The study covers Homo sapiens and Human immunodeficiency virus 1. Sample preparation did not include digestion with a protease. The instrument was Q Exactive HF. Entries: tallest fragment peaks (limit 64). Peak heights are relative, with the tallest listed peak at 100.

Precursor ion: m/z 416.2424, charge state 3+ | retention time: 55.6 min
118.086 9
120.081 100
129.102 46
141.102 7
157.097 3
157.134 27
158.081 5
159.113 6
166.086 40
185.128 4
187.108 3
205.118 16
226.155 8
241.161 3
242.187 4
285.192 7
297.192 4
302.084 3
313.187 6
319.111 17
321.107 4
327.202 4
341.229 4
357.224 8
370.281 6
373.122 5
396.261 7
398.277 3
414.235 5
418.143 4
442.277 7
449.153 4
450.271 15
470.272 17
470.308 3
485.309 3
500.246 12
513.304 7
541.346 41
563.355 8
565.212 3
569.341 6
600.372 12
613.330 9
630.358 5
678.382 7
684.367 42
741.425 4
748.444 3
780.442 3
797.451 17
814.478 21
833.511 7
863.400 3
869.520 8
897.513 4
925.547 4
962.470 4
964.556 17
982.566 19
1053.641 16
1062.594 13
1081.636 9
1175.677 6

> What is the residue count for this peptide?
Residues: 11.

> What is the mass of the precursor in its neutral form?
The value is 1245.705 Da, the product of (m/z − 1.00728) and 3.

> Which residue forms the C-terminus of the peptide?
Residue: phenylalanine (F).

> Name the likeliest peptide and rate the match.
AIREVDIKGVF [99%]

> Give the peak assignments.
| m/z | ion |
|---|---|
| 166.09 | y1 |
| 450.27 | y4 |
| 563.36 | y5 |
| 678.38 | y6 |
| 1062.59 | y9 |
| 1175.68 | y10 |
| 185.13 | b2 |
| 341.23 | b3 |
| 470.27 | b4 |
| 569.34 | b5 |
| 684.37 | b6 |
| 797.45 | b7 |
| 925.55 | b8 |
| 982.57 | b9 |
| 1081.64 | b10 |
| 964.56 | b9-H2O |
| 157.13 | a2 |
| 442.28 | a4 |
| 541.35 | a5 |
| 1053.64 | a10 |
| 129.10 | int. GV-CO |
| 157.10 | int. GV |
| 242.19 | int. IK |
| 285.19 | int. KGV |
| 398.28 | int. IKGV |
| 414.24 | int. DIKG |
| 500.25 | int. REVD |
| 120.08 | F immonium |

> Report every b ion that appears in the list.
b2, b3, b4, b5, b6, b7, b8, b9 and b10.